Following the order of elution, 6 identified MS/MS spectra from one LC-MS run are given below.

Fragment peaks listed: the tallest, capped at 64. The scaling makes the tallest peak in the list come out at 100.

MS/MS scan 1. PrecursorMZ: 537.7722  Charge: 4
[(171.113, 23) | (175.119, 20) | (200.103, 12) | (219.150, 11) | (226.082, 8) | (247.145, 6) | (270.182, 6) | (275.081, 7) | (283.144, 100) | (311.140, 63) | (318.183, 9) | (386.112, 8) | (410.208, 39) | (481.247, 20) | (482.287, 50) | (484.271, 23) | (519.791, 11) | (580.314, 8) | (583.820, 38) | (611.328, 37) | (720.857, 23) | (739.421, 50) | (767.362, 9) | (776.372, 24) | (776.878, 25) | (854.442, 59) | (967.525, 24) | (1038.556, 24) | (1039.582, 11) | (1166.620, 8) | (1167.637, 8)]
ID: YFVAVQNC(cam)GAALDKEGHLR
Reliability: secure, 99%
Protein's organism: Streptococcus mutans
Order not fixed by the main ion series: Y1-F2, N7-C8, G9-A10, G16-L18
Peak labels:
ion	m/z
y1	175.119
y4	482.287
y5	611.328
y6	739.421
y6+++	247.145
y7	854.442
y8	967.525
y8++	484.271
y9	1038.556
y9++	519.791
y11	1166.620
y11++	583.820
y13++	720.857
b2	311.140
b3	410.208
b4	481.247
b5	580.314
y14-NH3++	776.372
a2	283.144
internal VA	171.113
internal GAA	200.103
internal VAV	270.182
internal NC(cam)	275.081
internal FVA	318.183
y14-NH3++ 13C	776.878

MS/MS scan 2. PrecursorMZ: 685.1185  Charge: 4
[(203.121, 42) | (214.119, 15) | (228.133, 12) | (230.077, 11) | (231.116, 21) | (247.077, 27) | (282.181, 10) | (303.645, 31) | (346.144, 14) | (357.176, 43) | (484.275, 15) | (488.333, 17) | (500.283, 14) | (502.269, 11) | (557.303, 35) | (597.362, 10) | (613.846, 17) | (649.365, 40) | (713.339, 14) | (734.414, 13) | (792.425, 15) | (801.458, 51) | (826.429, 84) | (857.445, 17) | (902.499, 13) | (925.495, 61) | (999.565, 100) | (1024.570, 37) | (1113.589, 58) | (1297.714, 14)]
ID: IP(ox)SAVLNDVVMDAVAINPTPTDKGKR
Reliability: probable, 90%
Next best: IPSAVLNDVVM(ox)DAVAINPTPTDKGKR (outside chance, 10%)
These differ only in where the modification sits.
Protein's organism: Streptococcus mutans
Order not fixed by the main ion series: I1-V5, N7-D8, M11-D12, A13-V14, P20-D22, K23-R26
Peak labels for the leading candidate:
ion	m/z
y4	488.333
y7	801.458
y8	902.499
y9	999.565
y9++	500.283
y10	1113.589
y10++	557.303
y11++	613.846
y12	1297.714
y12++	649.365
y14++	734.414
y16++	857.445
b5	484.275
b6	597.362
b8	826.429
b9	925.495
b10	1024.570
internal VM-CO	203.121
internal LN	228.133
internal ND	230.077
internal VM	231.116
internal VMD	346.144
internal DAVA	357.176

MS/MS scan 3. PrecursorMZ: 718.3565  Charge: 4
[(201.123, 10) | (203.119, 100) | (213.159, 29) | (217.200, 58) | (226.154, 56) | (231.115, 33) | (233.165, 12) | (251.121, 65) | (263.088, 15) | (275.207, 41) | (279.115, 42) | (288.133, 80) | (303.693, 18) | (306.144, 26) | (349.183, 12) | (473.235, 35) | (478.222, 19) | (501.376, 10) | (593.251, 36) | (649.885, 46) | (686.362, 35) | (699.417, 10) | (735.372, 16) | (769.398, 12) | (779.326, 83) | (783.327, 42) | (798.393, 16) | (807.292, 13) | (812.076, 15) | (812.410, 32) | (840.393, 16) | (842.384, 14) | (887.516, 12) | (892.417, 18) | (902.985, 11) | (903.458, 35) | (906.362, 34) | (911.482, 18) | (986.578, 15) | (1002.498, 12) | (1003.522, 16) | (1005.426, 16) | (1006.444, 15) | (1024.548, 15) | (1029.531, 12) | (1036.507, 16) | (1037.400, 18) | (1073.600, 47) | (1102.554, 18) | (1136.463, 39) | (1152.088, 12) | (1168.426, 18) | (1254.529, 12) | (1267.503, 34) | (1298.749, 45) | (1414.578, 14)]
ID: GTFMMVFDHYEDVPKSVQEEIIKK
Reliability: secure, 99%
Protein's organism: Streptococcus mutans
Order not fixed by the main ion series: G1-F3, D8-H9, Y10-D12, P14-K15, Q18-E20
Peak labels:
ion	m/z
y2	275.207
y4	501.376
y7	887.516
y8	986.578
y9	1073.600
y11	1298.749
y11++	649.885
y12++	699.417
y15++	902.985
y17+++	686.362
y18++	1102.554
y18+++	735.372
y19++	1152.088
y20+++	812.076
b3	306.144
b3-H2O	288.133
y20+++ 13C	812.410

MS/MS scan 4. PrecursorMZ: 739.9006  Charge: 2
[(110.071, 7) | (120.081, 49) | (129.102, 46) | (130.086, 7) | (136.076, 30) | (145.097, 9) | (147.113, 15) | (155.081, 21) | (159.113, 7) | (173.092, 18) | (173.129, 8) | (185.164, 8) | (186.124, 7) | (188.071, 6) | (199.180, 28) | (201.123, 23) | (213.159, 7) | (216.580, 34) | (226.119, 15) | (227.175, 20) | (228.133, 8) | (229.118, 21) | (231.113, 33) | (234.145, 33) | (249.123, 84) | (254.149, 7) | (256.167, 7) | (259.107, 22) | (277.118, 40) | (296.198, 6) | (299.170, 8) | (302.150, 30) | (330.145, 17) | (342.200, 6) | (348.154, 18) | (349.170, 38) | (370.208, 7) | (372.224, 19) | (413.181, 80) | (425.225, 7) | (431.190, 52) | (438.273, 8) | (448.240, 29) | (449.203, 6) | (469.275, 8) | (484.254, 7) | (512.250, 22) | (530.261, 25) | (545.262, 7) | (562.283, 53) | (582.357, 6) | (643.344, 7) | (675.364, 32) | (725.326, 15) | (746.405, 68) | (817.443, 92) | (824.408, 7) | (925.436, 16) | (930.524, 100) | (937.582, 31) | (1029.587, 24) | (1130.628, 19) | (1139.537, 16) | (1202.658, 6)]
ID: EFATVLAALNVDSK selected as M+1
Reliability: probable, 90%
Order not fixed by the main ion series: E1-F2
Peak labels:
ion	m/z
y1	147.113
y2	234.145
y3	349.170
y4	448.240
y5	562.283
y6	675.364
y7	746.405
y8	817.443
y9	930.524
y10	1029.587
y11	1130.628
b2	277.118
b3	348.154
b4	449.203
y1-H2O	129.102
y1-NH3	130.086
y5-NH3	545.262
b2-H2O	259.107
b3-H2O	330.145
b4-H2O	431.190
b5-H2O	530.261
b6-H2O	643.344
a2	249.123
internal AT-CO	145.097
internal AT-H2O	155.081
internal AT	173.092
internal TV-CO	173.129
internal VL-CO	185.164
internal TV	201.123
internal VL	213.159
internal LN	228.133
internal LAA	256.167
internal ALN	299.170
internal AALN	370.208
F immonium	120.081

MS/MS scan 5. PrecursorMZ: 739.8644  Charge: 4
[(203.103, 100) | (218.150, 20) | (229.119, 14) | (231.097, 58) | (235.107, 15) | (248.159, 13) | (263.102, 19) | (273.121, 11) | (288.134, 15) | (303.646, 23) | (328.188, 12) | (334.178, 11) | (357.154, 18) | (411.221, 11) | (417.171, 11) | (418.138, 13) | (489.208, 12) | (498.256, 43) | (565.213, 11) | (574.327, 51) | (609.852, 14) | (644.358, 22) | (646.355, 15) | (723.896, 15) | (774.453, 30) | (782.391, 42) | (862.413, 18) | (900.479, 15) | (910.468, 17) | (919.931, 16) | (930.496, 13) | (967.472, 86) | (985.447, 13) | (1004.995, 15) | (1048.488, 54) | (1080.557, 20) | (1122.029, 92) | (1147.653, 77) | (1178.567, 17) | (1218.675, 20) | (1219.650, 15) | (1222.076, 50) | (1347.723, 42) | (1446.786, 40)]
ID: FDNGMIC(cam)ATENSAVVEAPIYKEWLAK
Reliability: probable, 90%
Protein's organism: Streptococcus mutans
Order not fixed by the main ion series: F1-D2, N3-M5, I6-V14, P18-Y20, E22-L24, A25-K26
Peak labels:
ion	m/z
y2	218.150
y5	646.355
y6	774.453
y9	1147.653
y9++	574.327
y10	1218.675
y10++	609.852
y11	1347.723
y12	1446.786
y12++	723.896
b2	263.102
b5	565.213
y16-H2O++	900.479
a2	235.107
internal NSA	273.121
internal VVE	328.188
internal EAPI	411.221
internal DNGM	418.138

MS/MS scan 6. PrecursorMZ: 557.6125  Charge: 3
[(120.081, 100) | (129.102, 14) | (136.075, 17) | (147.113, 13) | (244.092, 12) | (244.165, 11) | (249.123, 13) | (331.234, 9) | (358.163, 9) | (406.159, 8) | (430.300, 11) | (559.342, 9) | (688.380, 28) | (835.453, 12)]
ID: SDQTFVSAFEEVLAK
Reliability: probable, 90%
Protein's organism: Streptococcus mutans
Order not fixed by the main ion series: S1-A8, L13-A14
Peak labels:
ion	m/z
y1	147.113
y3	331.234
y4	430.300
y5	559.342
y6	688.380
y7	835.453
y1-H2O	129.102
internal DQ	244.092
internal TF	249.123
internal FEE	406.159
F immonium	120.081

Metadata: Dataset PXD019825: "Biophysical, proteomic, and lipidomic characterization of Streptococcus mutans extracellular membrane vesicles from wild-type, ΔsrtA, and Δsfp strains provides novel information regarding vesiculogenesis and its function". Taxonomy: Streptococcus mutans serotype C. Sample conditions: material: cytoplasmic membrane; medium: Terleckyj defined medium; genotype: sfp deletion. Protease: trypsin. The instrument was Q Exactive HF.